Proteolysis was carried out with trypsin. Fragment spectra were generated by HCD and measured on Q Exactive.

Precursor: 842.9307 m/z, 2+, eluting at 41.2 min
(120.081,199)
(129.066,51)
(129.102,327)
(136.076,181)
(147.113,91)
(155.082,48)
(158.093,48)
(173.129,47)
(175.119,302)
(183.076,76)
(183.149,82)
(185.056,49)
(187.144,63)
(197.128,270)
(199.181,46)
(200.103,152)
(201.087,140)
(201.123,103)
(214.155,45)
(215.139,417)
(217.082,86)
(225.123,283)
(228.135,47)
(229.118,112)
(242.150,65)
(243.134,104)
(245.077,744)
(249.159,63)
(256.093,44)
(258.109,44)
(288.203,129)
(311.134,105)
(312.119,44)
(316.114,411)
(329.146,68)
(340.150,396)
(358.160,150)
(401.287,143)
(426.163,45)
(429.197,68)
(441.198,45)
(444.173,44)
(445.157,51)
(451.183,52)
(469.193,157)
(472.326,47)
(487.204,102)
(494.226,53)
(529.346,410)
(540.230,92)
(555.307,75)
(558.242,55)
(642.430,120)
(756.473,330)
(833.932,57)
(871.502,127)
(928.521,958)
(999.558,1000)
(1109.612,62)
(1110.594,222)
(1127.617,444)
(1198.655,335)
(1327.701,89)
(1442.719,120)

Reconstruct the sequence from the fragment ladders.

The 2+ precursor ion, m/z 842.9307, has neutral mass 1683.847 Da.

Reading from the C-terminal end, the y series starts at water plus a proton (19.018):
y1 175.119: +156.101 = R
y2 288.203: +113.084 = L/I
y3 401.287: +113.084 = L/I
y4 472.326: +71.039 = A
y5 529.346: +57.020 = G
y6 642.430: +113.084 = L/I
y7 756.473: +114.043 = N
y8 871.502: +115.029 = D
y9 928.521: +57.019 = G
y10 999.558: +71.037 = A
y11 1127.617: +128.059 = Q
y12 1198.655: +71.038 = A
y13 1327.701: +129.046 = E
y14 1442.719: +115.018 = D
Beyond the last y ion, up to the whole peptide (MH+): 242.14 = a gap that fits E + L/I, or K + N (order open)

b ladder as read from the N-terminus, with a proton (1.007) as the base:
b2 243.134: +242.127 = a gap that fits E + L/I, or K + N (order open)
b3 358.160: +115.026 = D
b4 487.204: +129.044 = E
b5 558.242: +71.038 = A

Combined: [242.127]DEAQAGDNLGALLR. These steps give only the mass of each gap. L is written for L/I.

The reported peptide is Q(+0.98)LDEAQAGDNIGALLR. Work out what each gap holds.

242.127: Q(+0.98)L, 242.127 by calculation
Peptide mass: 1683.843 Da (calculated).

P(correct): 99%
Peak labels:
129.066 → internal AG
158.093 → y1-NH3
175.119 → y1
183.076 → internal EA-H2O
200.103 → internal AQ
201.087 → internal EA
201.123 → internal LD-CO
215.139 → a2
217.082 → internal DE-CO
225.123 → b2-H2O
228.135 → internal NI
229.118 → internal LD
242.150 → internal IGA
243.134 → b2
245.077 → internal DE
288.203 → y2
311.134 → internal EAQ-H2O
316.114 → internal DEA
329.146 → internal EAQ
340.150 → b3-H2O
358.160 → b3
401.287 → y3
429.197 → internal LDEA
444.173 → internal DEAQ
469.193 → b4-H2O
472.326 → y4
487.204 → b4
529.346 → y5
540.230 → b5-H2O
555.307 → y11-H2O++
558.242 → b5
642.430 → y6
756.473 → y7
871.502 → y8
928.521 → y9
999.558 → y10
1109.612 → y11-H2O
1110.594 → y11-NH3
1127.617 → y11
1198.655 → y12
1327.701 → y13
1442.719 → y14